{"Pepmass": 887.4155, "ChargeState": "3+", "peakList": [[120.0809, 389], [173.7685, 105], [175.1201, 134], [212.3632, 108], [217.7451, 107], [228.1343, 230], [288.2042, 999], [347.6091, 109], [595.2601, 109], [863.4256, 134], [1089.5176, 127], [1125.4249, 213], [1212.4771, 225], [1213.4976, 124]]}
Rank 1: VQALGHAGEPEFLVSGETDQGEMMK
Probability correct: 0.60
Next best: something else (prob. 0.40)
Measured neutral mass: 2659.225 Da
Fragment ions:
Imm-F: 120.0809
b2: 228.1343
y11: 1212.4771
y10: 1125.4249
b9: 863.4256
b11: 1089.5176
y5: 595.2601

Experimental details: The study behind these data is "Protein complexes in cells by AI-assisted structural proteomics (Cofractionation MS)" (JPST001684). Derived from Bacillus subtilis subsp. subtilis str. 168. Experimental condition: strain: 168. Digestion was done with trypsin. These spectra were measured on Q Exactive.